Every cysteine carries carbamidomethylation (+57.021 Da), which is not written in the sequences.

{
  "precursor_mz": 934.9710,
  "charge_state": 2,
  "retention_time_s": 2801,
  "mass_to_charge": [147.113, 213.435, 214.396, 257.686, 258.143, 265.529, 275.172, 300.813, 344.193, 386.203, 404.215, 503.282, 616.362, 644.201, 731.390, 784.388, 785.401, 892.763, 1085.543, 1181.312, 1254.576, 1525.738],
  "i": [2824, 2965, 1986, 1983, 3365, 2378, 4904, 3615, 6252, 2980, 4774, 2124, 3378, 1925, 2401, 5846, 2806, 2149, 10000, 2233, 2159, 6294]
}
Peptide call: KNTPASGQPQEDLVEQK - firm, 99%
Theoretical neutral mass: 1867.9276 Da; Source protein: Complement factor I (Cfi, Q9WUW3); Measured neutral mass: 1867.927 Da
Explained peaks:
y_1	147.11
y_2-NH3	258.14
y_2	275.17
b_3	344.19
y_3-H2O	386.20
y_3	404.22
y_4	503.28
y_5	616.36
y_6	731.39
b_8	784.39
y_9	1085.54
y_14	1525.74

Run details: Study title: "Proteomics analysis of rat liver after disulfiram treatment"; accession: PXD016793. Material from Rattus norvegicus was analysed. Liver homogenized in sodium deoxycholate buffer, reduced/alkylated (TCEP, chloroacetamide), trypsin digested, SDB-RPS StageTip cleanup; nanoLC C18 120 min gradient, Q Exactive HF-X DDA top20 HCD positive mode; MaxQuant LFQ. The sample: strain: Sprague-Dawley; material: liver; treatment: disulfiram; dose: 100 mg/kg body weight; medium: standard diet; time: 12 weeks. Protease used: trypsin. Fragmented by HCD.